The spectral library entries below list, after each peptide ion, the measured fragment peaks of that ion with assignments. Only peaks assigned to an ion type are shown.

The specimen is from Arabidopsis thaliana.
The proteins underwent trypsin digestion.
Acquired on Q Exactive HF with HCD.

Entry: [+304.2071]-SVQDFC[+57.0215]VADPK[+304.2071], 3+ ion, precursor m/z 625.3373
pk 101.0715 45 "Q immonium"
pk 120.0811 605 "F immonium"
pk 143.1180 16 "int(VA-CO)"
pk 171.1130 22 "int(VA)"
pk 232.1118 118 "int(C[+57.0215]V-CO)"
pk 235.1080 67 "int(DF-CO)"
pk 244.0934 53 "int(QD)"
pk 260.1066 49 "int(C[+57.0215]V)"
pk 263.1027 18 "int(DF)"
pk 274.6901 182 "y2++"
pk 286.1398 15 "int(VAD)"
pk 305.2143 78 "tag ion"
pk 308.1063 19 "int(FC[+57.0215])"
pk 331.1439 15 "int(C[+57.0215]VA)"
pk 343.1615 11 "int(VQD)"
pk 364.2526 11 "a1+"
pk 392.2466 189 "b1+"
pk 446.1709 16 "int(C[+57.0215]VAD)"
pk 451.3200 283 "y1+"
pk 463.3199 44 "a2+"
pk 473.3049 44 "b2-H2O+"
pk 491.3152 318 "b2+"
pk 548.3732 999 "y2+"
pk 591.3784 26 "a3+"
pk 619.3735 260 "b3+"
pk 645.3889 13 "y3-H2O+"
pk 663.4000 87 "y3+"
pk 716.3847 14 "b4-H2O+"
pk 717.3738 34 "b4-NH3+"
pk 734.3984 769 "b4+"
pk 833.5051 13 "y5+"
pk 853.4730 59 "a5+"
pk 881.4683 219 "b5+"
pk 1013.5056 38 "a6+"
pk 1041.4987 76 "b6+"
Probability correct: 99%

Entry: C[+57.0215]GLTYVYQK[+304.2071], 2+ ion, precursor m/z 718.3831
pk 136.0758 378 "Y immonium"
pk 190.0647 161 "a2+"
pk 218.0595 969 "b2+"
pk 254.1502 97 "int(GLT-H2O)"
pk 272.1606 108 "int(GLT)"
pk 303.1483 192 "a3+"
pk 305.2144 430 "tag ion"
pk 331.1437 740 "b3+"
pk 364.1874 60 "int(TYV)"
pk 414.1805 426 "b4-H2O+"
pk 432.1912 128 "b4+"
pk 451.3200 999 "y1+"
pk 561.3704 70 "y2-H2O+"
pk 562.3547 224 "y2-NH3+"
pk 567.2593 49 "a5+"
pk 577.2440 92 "b5-H2O+"
pk 579.3790 454 "y2+"
pk 595.2542 44 "b5+"
pk 742.4421 843 "y3+"
pk 841.5098 291 "y4+"
Probability correct: 99%

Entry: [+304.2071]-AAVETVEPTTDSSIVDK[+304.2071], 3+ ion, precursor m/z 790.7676
pk 102.0550 153 "E immonium"
pk 305.2140 470 "tag ion"
pk 376.2515 299 "b1+"
pk 447.2874 199 "b2+"
pk 451.3198 733 "y1+"
pk 518.3597 83 "a3+"
pk 546.3569 815 "b3+"
pk 566.3467 624 "y2+"
pk 665.4155 676 "y3+"
pk 675.3988 365 "b4+"
pk 758.4363 306 "b5-H2O+"
pk 776.4462 410 "b5+"
pk 778.5004 223 "y4+"
pk 857.5076 190 "b6-H2O+"
pk 865.5312 145 "y5+"
pk 875.5143 292 "b6+"
pk 1004.5563 999 "b7+"
Probability correct: 99%